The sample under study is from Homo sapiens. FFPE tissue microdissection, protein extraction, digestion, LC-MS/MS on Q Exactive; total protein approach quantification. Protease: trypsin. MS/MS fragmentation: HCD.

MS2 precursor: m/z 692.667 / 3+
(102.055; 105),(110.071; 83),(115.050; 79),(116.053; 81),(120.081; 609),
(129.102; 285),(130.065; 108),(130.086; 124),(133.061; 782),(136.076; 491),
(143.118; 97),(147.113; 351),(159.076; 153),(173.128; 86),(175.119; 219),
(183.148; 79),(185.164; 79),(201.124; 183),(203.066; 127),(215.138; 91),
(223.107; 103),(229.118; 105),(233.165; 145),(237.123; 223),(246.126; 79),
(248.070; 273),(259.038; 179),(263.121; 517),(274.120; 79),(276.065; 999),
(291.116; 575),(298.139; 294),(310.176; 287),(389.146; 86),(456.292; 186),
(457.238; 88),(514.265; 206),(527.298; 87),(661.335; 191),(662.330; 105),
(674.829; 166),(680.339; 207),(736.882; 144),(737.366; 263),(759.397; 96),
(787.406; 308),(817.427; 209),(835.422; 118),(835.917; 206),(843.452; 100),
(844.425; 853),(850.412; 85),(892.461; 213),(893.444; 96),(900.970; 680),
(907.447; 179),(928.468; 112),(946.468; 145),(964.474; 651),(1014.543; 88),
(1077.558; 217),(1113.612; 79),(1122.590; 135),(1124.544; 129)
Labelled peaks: y1 (147.113) | y2 (310.176) | y4 (514.265) | y5 (661.335) | y7 (817.427) | y8 (946.468) | y11(2+) (680.339) | y12(2+) (736.882) | y13(2+) (787.406) | y14(2+) (844.425) | y15(2+) (900.970) | b2 (276.065) | b3 (389.146) | y1-18 (129.102) | y1-17 (130.086) | y8-18 (928.468) | y14-18(2+) (835.422) | y14-17(2+) (835.917) | y15-17(2+) (892.461) | a2 (248.070) | int(TI) (215.138) | int(C[+57.0215]I-28) (246.126) | int(C[+57.0215]I) (274.120) | int(IRQE) (527.298) | imm(E) (102.055) | imm(F) (120.081) | imm(Y) (136.076)
Proposed sequence: DC[+57.0215]INTIRQEEGVFGFYK [confident, 99%]
Explained intensity: 52%; Cleavages seen: 11 of 16; Protein: Mitochondrial outer membrane protein SLC25A46 (SLC25A46, Q96AG3); Location: 371-387; Species: Homo sapiens; Precursor neutral mass: 2074.979 Da